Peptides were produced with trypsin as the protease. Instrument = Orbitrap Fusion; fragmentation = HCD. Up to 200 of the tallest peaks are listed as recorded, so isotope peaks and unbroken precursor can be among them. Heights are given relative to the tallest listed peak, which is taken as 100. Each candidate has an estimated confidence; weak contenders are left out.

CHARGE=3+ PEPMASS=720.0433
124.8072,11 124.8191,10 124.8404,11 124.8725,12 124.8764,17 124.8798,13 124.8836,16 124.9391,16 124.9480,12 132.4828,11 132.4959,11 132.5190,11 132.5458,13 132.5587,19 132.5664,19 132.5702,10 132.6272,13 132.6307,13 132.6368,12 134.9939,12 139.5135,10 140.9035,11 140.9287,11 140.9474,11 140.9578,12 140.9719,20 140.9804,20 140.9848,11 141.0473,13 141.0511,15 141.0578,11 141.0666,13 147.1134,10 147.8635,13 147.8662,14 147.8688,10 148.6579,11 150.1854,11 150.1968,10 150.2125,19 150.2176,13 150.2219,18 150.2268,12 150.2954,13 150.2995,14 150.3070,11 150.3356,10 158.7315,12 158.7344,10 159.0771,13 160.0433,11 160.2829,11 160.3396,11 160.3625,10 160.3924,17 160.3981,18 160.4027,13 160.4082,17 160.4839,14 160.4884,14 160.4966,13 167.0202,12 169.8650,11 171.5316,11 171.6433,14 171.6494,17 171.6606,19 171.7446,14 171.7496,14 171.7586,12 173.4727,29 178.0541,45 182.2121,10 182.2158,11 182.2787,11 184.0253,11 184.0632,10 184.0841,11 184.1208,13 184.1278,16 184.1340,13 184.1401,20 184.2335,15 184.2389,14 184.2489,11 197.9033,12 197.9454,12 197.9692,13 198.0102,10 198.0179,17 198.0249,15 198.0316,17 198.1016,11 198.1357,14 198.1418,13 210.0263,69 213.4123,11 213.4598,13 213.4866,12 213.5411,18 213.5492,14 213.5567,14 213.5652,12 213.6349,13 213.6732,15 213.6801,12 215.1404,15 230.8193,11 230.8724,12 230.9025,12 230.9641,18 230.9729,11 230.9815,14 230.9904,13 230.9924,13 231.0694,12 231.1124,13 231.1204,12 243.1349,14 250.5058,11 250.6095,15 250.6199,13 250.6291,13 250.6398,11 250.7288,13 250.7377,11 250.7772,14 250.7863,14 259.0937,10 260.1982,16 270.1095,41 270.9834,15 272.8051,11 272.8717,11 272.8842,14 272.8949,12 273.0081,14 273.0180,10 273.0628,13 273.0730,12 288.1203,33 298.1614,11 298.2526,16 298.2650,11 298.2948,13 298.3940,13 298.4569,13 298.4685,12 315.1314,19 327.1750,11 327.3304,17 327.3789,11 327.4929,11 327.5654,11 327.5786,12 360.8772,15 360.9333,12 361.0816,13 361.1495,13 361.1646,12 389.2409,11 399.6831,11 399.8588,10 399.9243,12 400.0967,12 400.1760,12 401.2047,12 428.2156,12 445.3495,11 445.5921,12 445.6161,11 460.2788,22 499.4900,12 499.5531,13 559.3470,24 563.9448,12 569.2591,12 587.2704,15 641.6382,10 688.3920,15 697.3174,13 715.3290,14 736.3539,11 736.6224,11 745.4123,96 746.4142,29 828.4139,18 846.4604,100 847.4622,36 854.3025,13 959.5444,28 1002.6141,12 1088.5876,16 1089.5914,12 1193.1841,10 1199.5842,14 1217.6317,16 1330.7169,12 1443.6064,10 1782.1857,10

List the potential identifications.
GTEIGEQILEEITGEVAEIK, 99%

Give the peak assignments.
* 846.4604 = y8
* 745.4123 = y7
* 270.1095 = b3-H2O
* 847.4622 = y8 iso1
* 288.1203 = b3
* 746.4142 = y7 iso1
* 959.5444 = y9
* 559.3470 = y5
* 460.2788 = y4
* 315.1314 = int GEQ
* 828.4139 = b8
* 1217.6317 = y11
* 260.1982 = y2
* 1088.5876 = y10
* 688.3920 = y6
* 587.2704 = b6
* 1199.5842 = b11
* 715.3290 = b7
* 159.0771 = b2
* 141.0666 = b2-H2O
* 697.3174 = b7-H2O
* 401.2047 = b4
* 569.2591 = b6-H2O
* 1089.5914 = y10 iso1
* 428.2156 = int IGEQ
* 1330.7169 = y12
* 389.2409 = y3
* 147.1134 = y1

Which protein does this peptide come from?
Bifunctional protein FolD (folD, Q1Q648, Kuenenia stuttgartiensis), residues 8 to 27.

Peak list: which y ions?
y1, y2, y3, y4, y5, y6, y7, y8, y9, y10, y11 and y12.

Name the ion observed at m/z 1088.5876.
m/z 1088.5876 is assigned as y10, that is, the last 10 residues (EITGEVAEIK), charge 1+.

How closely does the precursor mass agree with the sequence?
The mass error is +1.3 ppm, as the calculated m/z is 720.0424.